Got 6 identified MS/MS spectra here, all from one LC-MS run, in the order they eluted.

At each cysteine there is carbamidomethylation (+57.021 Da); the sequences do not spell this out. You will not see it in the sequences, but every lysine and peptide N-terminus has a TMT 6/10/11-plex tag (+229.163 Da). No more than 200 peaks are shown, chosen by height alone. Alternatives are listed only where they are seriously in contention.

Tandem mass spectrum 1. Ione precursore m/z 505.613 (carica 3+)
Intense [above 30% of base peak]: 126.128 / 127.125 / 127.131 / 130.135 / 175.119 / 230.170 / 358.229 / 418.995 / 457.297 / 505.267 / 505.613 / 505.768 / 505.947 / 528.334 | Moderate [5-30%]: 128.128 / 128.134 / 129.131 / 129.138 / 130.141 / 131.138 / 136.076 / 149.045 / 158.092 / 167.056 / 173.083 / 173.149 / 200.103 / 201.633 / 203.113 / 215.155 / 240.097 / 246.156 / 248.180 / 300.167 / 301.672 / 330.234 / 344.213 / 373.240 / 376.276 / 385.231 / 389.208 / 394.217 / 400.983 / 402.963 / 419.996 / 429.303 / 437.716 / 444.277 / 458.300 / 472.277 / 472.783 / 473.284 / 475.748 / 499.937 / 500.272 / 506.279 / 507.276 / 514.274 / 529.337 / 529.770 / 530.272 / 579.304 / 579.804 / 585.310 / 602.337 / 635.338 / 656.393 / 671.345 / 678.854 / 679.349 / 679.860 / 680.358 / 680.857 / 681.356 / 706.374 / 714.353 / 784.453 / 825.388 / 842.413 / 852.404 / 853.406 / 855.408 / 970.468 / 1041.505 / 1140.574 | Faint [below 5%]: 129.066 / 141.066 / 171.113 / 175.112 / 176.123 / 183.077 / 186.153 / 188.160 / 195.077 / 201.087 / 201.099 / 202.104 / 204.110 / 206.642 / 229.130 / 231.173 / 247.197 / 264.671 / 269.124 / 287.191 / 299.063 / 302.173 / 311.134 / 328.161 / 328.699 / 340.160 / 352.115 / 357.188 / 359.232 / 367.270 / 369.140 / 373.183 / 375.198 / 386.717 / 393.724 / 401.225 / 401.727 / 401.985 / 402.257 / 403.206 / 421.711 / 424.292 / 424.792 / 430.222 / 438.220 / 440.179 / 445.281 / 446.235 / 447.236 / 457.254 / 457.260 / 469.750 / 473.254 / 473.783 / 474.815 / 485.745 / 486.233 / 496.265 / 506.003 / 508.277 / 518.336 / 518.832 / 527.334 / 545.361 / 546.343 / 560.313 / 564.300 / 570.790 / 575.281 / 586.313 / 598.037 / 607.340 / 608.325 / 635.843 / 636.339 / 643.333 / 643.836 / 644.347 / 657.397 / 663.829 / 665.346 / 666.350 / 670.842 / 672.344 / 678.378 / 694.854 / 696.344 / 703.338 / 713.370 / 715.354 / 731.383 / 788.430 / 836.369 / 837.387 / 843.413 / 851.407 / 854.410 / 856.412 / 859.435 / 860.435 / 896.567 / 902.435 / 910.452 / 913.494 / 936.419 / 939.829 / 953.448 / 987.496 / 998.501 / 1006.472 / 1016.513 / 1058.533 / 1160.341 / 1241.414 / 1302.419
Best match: QVAQQEAERAR (confidence 0.99)
Fragment matches:
  126.128 reporter ion
  127.125 reporter ion
  127.131 reporter ion
  128.128 reporter ion
  128.134 reporter ion
  129.131 reporter ion
  129.138 reporter ion
  130.135 reporter ion
  130.141 reporter ion
  131.138 reporter ion
  158.092 y1-NH3
  171.113 int. VA
  175.119 y1
  176.123 y1 isotope
  183.077 int. EA-H2O
  200.103 int. AQ
  201.087 int. EA
  201.633 y3++
  229.130 y2-NH3
  230.170 tag ion
  231.173 tag ion isotope
  246.156 y2
  301.672 y5++
  302.173 y5++ isotope
  328.161 int. AQQ
  330.234 a1
  357.188 y6-H2O++
  358.229 b1
  359.232 b1 isotope
  385.231 y3-NH3
  402.257 y3
  421.711 y7-NH3++
  429.303 a2
  430.222 y7++
  457.297 b2
  458.300 b2 isotope
  486.233 int. EAER
  499.937 parent-NH3+++
  500.272 parent-NH3+++ isotope
  505.613 parent+++
  505.947 parent+++ isotope
  506.279 parent+++ 2nd isotope
  514.274 y4-NH3
  528.334 b3
  529.337 b3 isotope
  529.770 y9++
  530.272 y9++ isotope
  570.790 y10-NH3++
  579.304 y10++
  579.804 y10++ isotope
  585.310 y5-NH3
  586.313 y5-NH3 isotope
  602.337 y5
  635.338 b9++
  635.843 b9++ isotope
  636.339 b9++ 2nd isotope
  656.393 b4
  657.397 b4 isotope
  713.370 y6-H2O
  714.353 y6-NH3
  715.354 y6-NH3 isotope
  731.383 y6
  784.453 b5
  842.413 y7-NH3
  843.413 y7-NH3 isotope
  859.435 y7
  860.435 y7 isotope
  913.494 b6
  970.468 y8-NH3
  987.496 y8
  1041.505 y9-NH3
  1058.533 y9
  1140.574 y10-NH3

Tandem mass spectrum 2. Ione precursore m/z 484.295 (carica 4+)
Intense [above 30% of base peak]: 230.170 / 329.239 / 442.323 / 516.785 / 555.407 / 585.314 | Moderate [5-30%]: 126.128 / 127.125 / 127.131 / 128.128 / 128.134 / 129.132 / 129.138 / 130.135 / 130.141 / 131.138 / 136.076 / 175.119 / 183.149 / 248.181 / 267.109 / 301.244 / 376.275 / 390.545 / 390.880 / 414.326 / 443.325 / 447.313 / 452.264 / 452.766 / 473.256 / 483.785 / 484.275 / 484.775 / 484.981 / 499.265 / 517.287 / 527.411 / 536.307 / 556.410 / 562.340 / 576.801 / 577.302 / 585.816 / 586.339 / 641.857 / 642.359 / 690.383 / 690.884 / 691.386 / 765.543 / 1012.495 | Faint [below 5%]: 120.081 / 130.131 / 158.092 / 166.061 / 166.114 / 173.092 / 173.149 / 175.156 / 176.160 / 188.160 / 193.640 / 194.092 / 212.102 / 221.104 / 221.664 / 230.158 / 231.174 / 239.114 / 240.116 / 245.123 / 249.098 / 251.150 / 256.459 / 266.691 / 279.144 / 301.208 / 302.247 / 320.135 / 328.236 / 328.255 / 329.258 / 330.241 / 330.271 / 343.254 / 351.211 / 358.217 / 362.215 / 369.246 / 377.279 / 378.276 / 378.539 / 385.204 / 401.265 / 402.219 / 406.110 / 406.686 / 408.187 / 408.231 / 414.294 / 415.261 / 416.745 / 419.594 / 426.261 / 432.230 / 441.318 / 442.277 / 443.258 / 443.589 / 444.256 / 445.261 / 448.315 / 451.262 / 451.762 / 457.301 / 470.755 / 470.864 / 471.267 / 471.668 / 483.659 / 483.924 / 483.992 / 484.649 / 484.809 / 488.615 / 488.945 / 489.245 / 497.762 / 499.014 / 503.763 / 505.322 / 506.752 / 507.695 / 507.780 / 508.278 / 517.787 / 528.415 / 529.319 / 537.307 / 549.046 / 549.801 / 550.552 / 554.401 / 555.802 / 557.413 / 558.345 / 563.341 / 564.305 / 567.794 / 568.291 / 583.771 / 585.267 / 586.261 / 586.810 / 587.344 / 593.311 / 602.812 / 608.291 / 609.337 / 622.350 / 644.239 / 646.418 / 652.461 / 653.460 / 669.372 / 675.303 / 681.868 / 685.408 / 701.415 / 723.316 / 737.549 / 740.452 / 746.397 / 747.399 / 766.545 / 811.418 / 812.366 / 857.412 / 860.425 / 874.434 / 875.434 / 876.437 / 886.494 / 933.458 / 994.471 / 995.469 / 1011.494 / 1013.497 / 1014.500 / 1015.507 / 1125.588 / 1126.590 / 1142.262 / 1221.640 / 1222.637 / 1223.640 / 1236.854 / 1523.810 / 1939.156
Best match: VLIPIHEANRDAK (confidence 0.99)
Fragment matches:
  126.128 reporter ion
  127.125 reporter ion
  127.131 reporter ion
  128.128 reporter ion
  128.134 reporter ion
  129.132 reporter ion
  129.138 reporter ion
  130.131 reporter ion
  130.135 reporter ion
  130.141 reporter ion
  131.138 reporter ion
  230.170 tag ion
  231.174 tag ion isotope
  239.114 int. HE-CO
  249.098 int. HE-H2O
  251.150 int. IH
  267.109 int. HE
  301.244 a1
  302.247 a1 isotope
  329.239 b1
  330.241 b1 isotope
  351.211 y4-NH3++
  376.275 y1
  377.279 y1 isotope
  390.545 y8+++
  390.880 y8+++ isotope
  408.231 y5-NH3++
  414.326 a2
  416.745 y5++
  442.323 b2
  443.258 y6-H2O++
  443.325 b2 isotope
  447.313 y2
  448.315 y2 isotope
  452.264 y6++
  452.766 y6++ isotope
  507.780 y7-H2O++
  508.278 y7-NH3++
  516.785 y7++
  517.287 y7++ isotope
  517.787 y7++ 2nd isotope
  527.411 a3
  528.415 a3 isotope
  555.407 b3
  556.410 b3 isotope
  557.413 b3 2nd isotope
  562.340 y3
  563.341 y3 isotope
  576.801 y8-NH3++
  577.302 y8-NH3++ isotope
  585.314 y8++
  585.816 y8++ isotope
  641.857 y9++
  642.359 y9++ isotope
  652.461 b4
  653.460 b4 isotope
  681.868 y10-NH3++
  690.383 y10++
  690.884 y10++ isotope
  691.386 y10++ 2nd isotope
  701.415 y4-NH3
  737.549 a5
  765.543 b5
  766.545 b5 isotope
  886.494 y6-NH3

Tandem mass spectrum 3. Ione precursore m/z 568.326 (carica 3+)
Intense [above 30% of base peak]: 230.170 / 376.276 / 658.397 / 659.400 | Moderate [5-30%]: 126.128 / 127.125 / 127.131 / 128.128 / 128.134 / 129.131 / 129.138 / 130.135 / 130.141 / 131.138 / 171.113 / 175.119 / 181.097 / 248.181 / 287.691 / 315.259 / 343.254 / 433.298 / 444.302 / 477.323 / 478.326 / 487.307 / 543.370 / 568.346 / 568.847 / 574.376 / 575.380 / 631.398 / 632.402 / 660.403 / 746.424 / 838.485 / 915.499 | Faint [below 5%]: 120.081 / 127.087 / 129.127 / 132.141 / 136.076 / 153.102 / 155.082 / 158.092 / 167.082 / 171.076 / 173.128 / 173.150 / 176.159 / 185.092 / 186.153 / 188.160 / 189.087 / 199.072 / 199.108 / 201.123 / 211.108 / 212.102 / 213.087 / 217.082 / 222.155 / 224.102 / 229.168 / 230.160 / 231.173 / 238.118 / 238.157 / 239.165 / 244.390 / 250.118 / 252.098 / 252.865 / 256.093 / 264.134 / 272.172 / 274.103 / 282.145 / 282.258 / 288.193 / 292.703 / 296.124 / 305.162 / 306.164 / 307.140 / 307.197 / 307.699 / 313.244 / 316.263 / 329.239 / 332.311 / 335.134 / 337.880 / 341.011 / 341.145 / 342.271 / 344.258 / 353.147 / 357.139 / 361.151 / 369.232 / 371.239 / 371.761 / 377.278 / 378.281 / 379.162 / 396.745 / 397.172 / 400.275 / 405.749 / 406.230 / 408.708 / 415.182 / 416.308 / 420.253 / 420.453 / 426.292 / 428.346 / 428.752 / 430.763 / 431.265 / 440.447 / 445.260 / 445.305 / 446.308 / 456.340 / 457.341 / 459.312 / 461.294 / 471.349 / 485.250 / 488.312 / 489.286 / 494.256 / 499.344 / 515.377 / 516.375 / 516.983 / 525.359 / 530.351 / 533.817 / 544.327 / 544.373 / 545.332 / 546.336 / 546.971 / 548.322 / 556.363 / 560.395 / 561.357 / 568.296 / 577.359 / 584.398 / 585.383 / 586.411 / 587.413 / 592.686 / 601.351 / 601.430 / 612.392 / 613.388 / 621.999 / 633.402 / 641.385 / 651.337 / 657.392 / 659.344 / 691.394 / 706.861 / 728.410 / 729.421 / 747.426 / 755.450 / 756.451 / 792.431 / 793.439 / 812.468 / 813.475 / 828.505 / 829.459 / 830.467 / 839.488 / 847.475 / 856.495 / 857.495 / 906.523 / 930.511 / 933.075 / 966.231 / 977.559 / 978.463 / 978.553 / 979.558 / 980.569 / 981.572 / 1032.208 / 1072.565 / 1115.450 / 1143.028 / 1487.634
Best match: ITVDPTTDGPTK (confidence 0.99)
Fragment matches:
  126.128 reporter ion
  127.087 int. GP-CO
  127.125 reporter ion
  127.131 reporter ion
  128.128 reporter ion
  128.134 reporter ion
  129.127 reporter ion
  129.131 reporter ion
  129.138 reporter ion
  130.135 reporter ion
  130.141 reporter ion
  131.138 reporter ion
  132.141 reporter ion isotope
  155.082 int. GP
  171.113 int. PT-CO
  173.128 int. TV-CO
  181.097 int. PT-H2O
  185.092 int. DP-CO
  189.087 int. TD-CO
  199.072 int. TD-H2O
  199.108 int. PT
  201.123 int. TV
  213.087 int. DP
  217.082 int. TD
  230.160 y2-H2O++
  230.170 tag ion
  231.173 tag ion isotope
  239.165 y2++
  256.093 int. TDG-H2O
  274.103 int. TDG
  287.691 y3++
  288.193 y3++ isotope
  307.197 y4-H2O++
  307.699 y4-H2O++ isotope
  315.259 a1
  316.263 a1 isotope
  343.254 b1
  344.258 b1 isotope
  376.276 y1
  377.278 y1 isotope
  378.281 y1 2nd isotope
  415.182 int. DPTT
  416.308 a2
  426.292 b2-H2O
  444.302 b2
  445.305 b2 isotope
  446.308 b2 2nd isotope
  459.312 y2-H2O
  477.323 y2
  478.326 y2 isotope
  515.377 a3
  516.375 a3 isotope
  525.359 b3-H2O
  543.370 b3
  544.373 b3 isotope
  556.363 y3-H2O
  574.376 y3
  575.380 y3 isotope
  613.388 y4-H2O
  631.398 y4
  632.402 y4 isotope
  633.402 y4 2nd isotope
  658.397 b4
  659.400 b4 isotope
  660.403 b4 2nd isotope
  728.410 y5-H2O
  746.424 y5
  747.426 y5 isotope
  755.450 b5
  756.451 b5 isotope
  828.505 a6
  829.459 y6-H2O
  830.467 y6-H2O isotope
  838.485 b6-H2O
  839.488 b6-H2O isotope
  847.475 y6
  856.495 b6
  857.495 b6 isotope
  930.511 y7-H2O
  1072.565 b8

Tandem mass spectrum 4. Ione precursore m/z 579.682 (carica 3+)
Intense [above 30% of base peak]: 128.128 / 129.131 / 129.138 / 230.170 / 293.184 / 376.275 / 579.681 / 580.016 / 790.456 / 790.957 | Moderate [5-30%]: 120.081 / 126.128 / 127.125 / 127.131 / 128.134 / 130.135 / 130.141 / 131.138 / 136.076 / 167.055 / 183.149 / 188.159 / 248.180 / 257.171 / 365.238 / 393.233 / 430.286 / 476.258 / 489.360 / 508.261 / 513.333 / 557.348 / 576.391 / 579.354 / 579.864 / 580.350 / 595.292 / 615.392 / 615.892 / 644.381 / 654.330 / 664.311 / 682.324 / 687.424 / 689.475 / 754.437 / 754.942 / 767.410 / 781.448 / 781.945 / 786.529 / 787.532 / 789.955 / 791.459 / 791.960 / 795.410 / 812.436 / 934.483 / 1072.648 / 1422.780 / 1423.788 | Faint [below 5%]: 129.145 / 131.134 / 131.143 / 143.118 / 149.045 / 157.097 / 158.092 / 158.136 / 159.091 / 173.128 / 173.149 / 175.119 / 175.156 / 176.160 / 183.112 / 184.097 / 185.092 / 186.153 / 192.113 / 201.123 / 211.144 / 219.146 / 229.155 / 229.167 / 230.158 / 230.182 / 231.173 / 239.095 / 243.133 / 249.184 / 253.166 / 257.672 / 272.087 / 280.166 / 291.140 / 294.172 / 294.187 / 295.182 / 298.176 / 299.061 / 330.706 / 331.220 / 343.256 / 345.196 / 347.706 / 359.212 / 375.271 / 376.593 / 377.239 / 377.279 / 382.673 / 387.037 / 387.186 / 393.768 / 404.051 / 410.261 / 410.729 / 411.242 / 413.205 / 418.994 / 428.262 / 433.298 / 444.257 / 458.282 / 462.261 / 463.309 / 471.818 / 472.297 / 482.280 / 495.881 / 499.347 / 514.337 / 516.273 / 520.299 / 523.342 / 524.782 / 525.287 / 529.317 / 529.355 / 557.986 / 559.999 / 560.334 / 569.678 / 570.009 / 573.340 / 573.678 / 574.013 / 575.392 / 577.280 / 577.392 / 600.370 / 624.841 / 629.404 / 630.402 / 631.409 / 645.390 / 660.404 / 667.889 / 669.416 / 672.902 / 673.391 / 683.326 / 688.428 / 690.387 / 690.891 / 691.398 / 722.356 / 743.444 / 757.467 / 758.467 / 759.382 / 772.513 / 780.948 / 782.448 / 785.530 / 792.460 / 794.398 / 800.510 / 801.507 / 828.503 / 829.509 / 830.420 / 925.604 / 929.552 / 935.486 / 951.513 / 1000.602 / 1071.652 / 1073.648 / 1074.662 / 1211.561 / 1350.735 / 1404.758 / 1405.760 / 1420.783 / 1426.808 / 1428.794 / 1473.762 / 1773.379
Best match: YDSSLRPLSIK (confidence 0.99)
Fragment matches:
  126.128 reporter ion
  127.125 reporter ion
  127.131 reporter ion
  128.128 reporter ion
  128.134 reporter ion
  129.131 reporter ion
  129.138 reporter ion
  129.145 reporter ion
  130.135 reporter ion
  130.141 reporter ion
  131.134 reporter ion
  131.138 reporter ion
  131.143 reporter ion
  136.076 Y immonium
  230.170 tag ion
  231.173 tag ion isotope
  280.166 int. PLS-H2O
  298.176 int. PLS
  365.238 a1
  376.275 y1
  377.279 y1 isotope
  393.233 b1
  393.768 y5++
  444.257 int. SSLR
  463.309 y6-NH3++
  471.818 y6++
  476.258 b6++
  489.360 y2
  508.261 b2
  516.273 b7-NH3++
  524.782 b7++
  525.287 b7++ isotope
  576.391 y3
  577.280 b3-H2O
  577.392 y3 isotope
  579.681 parent+++
  580.016 parent+++ isotope
  580.350 parent+++ 2nd isotope
  595.292 b3
  615.392 y9++
  615.892 y9++ isotope
  624.841 b9++
  654.330 a4
  664.311 b4-H2O
  672.902 y10++
  682.324 b4
  683.326 b4 isotope
  689.475 y4
  767.410 a5
  786.529 y5
  787.532 y5 isotope
  795.410 b5
  925.604 y6-NH3
  934.483 b6-NH3
  935.486 b6-NH3 isotope
  951.513 b6

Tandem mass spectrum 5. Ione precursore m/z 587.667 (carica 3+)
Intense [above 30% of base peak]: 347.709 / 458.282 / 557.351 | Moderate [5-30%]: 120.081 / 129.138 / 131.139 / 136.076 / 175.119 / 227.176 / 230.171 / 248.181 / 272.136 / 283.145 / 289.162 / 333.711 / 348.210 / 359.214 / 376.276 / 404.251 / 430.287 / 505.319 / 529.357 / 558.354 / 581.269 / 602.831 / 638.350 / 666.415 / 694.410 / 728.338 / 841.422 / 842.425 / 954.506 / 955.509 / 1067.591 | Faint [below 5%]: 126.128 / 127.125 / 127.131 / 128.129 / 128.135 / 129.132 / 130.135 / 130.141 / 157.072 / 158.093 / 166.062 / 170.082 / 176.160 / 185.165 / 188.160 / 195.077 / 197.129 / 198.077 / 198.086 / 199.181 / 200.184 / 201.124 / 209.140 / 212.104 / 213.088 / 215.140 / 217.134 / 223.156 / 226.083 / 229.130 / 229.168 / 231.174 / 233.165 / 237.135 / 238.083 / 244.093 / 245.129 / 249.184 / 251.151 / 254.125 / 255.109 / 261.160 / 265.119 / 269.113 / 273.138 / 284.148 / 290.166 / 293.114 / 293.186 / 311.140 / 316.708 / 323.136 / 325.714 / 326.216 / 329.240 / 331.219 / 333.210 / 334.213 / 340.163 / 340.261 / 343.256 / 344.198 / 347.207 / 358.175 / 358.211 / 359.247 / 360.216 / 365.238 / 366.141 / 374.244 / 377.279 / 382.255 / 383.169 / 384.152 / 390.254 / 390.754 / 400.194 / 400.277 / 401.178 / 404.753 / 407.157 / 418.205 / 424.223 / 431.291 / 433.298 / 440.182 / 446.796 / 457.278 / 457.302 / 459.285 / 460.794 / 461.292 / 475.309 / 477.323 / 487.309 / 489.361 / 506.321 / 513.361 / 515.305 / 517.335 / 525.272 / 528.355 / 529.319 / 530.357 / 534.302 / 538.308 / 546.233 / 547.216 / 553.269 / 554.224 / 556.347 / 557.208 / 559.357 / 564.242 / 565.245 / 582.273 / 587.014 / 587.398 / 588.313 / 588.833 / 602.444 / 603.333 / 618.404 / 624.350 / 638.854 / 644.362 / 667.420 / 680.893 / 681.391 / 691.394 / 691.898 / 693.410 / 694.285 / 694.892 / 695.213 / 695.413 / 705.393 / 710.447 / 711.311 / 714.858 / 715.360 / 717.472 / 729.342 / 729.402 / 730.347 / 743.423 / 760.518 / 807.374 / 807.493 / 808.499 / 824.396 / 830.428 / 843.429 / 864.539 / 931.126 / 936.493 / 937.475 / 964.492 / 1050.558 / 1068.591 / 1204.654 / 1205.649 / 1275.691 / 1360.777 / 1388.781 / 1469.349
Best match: EVVHLILFYENR (confidence 0.99)
Fragment matches:
  120.081 F immonium
  126.128 reporter ion
  127.125 reporter ion
  127.131 reporter ion
  128.129 reporter ion
  128.135 reporter ion
  129.132 reporter ion
  129.138 reporter ion
  130.135 reporter ion
  130.141 reporter ion
  131.139 reporter ion
  136.076 Y immonium
  158.093 y1-NH3
  175.119 y1
  199.181 int. LI-CO
  200.184 int. LI-CO isotope
  209.140 int. VH-CO
  223.156 int. HL-CO
  226.083 int. EN-H2O
  227.176 int. LI
  230.171 tag ion
  231.174 tag ion isotope
  233.165 int. LF-CO
  237.135 int. VH
  244.093 int. EN
  251.151 int. HL
  261.160 int. LF
  265.119 int. YE-CO
  272.136 y2-NH3
  273.138 y2-NH3 isotope
  283.145 int. FY-CO
  284.148 int. FY-CO isotope
  289.162 y2
  290.166 y2 isotope
  293.114 int. YE
  311.140 int. FY
  331.219 a1
  340.261 int. LIL
  347.709 b4++
  348.210 b4++ isotope
  359.214 b1
  360.216 b1 isotope
  374.244 int. ILF
  400.194 y3-H2O
  401.178 y3-NH3
  404.251 b5++
  404.753 b5++ isotope
  407.157 int. YEN
  418.205 y3
  424.223 int. LFY
  430.287 a2
  431.291 a2 isotope
  440.182 int. FYE
  458.282 b2
  459.285 b2 isotope
  460.794 b6++
  461.292 b6++ isotope
  517.335 b7++
  529.357 a3
  530.357 a3 isotope
  534.302 y8++
  553.269 int. LFYE
  554.224 int. FYEN
  557.351 b3
  558.354 b3 isotope
  559.357 b3 2nd isotope
  564.242 y4-NH3
  565.245 y4-NH3 isotope
  581.269 y4
  582.273 y4 isotope
  602.831 y9++
  603.333 y9++ isotope
  666.415 a4
  667.420 a4 isotope
  694.410 b4
  695.413 b4 isotope
  711.311 y5-NH3
  728.338 y5
  729.342 y5 isotope
  730.347 y5 2nd isotope
  807.493 b5
  808.499 b5 isotope
  824.396 y6-NH3
  841.422 y6
  842.425 y6 isotope
  843.429 y6 2nd isotope
  936.493 y7-H2O
  937.475 y7-NH3
  954.506 y7
  955.509 y7 isotope
  1050.558 y8-NH3
  1067.591 y8
  1068.591 y8 isotope
  1204.654 y9
  1205.649 y9 isotope

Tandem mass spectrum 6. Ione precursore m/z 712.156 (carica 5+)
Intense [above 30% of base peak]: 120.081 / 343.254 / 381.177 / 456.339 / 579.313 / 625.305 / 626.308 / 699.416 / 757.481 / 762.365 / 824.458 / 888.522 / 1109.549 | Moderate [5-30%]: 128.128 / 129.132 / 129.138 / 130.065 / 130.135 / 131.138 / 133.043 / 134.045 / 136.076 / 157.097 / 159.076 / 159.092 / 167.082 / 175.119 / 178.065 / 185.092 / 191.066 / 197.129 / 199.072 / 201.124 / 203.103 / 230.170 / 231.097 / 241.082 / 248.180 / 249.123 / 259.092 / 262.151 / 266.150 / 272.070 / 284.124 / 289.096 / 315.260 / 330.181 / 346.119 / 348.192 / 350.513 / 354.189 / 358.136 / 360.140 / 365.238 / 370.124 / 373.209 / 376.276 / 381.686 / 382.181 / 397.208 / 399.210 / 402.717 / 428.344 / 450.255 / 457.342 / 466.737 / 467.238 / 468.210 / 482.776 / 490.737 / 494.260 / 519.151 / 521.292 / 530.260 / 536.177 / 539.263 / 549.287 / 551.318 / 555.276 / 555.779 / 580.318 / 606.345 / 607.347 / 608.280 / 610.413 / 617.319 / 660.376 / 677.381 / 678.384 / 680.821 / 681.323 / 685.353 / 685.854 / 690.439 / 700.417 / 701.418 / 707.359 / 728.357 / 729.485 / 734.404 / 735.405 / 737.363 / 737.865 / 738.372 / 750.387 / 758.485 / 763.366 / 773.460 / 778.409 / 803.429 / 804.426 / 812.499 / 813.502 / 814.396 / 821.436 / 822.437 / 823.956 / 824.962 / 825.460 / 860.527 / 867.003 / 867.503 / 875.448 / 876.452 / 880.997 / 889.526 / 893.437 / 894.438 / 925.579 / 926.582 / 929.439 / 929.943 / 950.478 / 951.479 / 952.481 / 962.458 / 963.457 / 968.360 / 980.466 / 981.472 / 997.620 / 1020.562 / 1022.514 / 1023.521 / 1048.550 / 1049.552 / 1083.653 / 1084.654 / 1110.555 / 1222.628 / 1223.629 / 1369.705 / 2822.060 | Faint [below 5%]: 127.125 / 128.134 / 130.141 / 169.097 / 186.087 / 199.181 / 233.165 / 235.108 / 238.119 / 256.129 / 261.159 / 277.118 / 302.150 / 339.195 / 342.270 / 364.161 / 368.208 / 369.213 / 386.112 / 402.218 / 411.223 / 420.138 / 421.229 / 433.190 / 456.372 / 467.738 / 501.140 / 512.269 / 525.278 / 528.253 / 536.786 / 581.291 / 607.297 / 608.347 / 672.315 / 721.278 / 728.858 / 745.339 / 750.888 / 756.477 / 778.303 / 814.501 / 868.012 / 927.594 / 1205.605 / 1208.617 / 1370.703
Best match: WYQADSPPADLLLTEEEFLSFLHPEHSR (confidence 0.99)
Fragment matches:
  120.081 F immonium
  127.125 reporter ion
  128.128 reporter ion
  128.134 reporter ion
  129.132 reporter ion
  129.138 reporter ion
  130.135 reporter ion
  130.141 reporter ion
  131.138 reporter ion
  136.076 Y immonium
  159.092 W immonium
  175.119 y1
  230.170 tag ion
  262.151 y2
  266.150 int. PPA
  284.124 int. PAD
  330.181 int. FLS-H2O
  348.192 int. FLS
  360.140 int. TEE
  364.161 int. HPE
  381.177 int. PPAD
  381.686 y6++
  382.181 int. PPAD isotope
  397.208 int. PADL
  399.210 y3
  494.260 int. PPADL
  528.253 y4
  551.318 a2
  555.276 y9++
  555.779 y9++ isotope
  579.313 b2
  580.318 b2 isotope
  607.297 y5-H2O
  607.347 int. PPADLL
  608.280 y5-NH3
  608.347 int. PPADLL isotope
  625.305 y5
  626.308 y5 isotope
  685.353 y11++
  685.854 y11++ isotope
  745.339 y6-NH3
  762.365 y6
  763.366 y6 isotope
  778.409 b4
  814.396 y13++
  875.448 y7
  876.452 y7 isotope
  893.437 b5
  894.438 b5 isotope
  929.439 y15++
  929.943 y15++ isotope
  962.458 b6-H2O
  963.457 b6-H2O isotope
  980.466 b6
  981.472 b6 isotope
  1022.514 y8
  1023.521 y8 isotope
  1109.549 y9
  1110.555 y9 isotope
  1205.605 y10-NH3
  1222.628 y10
  1223.629 y10 isotope
  1369.705 y11
  1370.703 y11 isotope

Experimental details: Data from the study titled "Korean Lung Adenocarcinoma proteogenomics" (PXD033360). Sample origin: Homo sapiens. Conditions of this sample: material: lung tissue; clinical group: never-smoker lung adenocarcinoma without EGFR or ALK alteration; extract: tryptic peptides, high-pH reversed-phase fraction, global proteome; fraction: 17. Protease used: trypsin. Instrument: Q Exactive (fragmentation by HCD).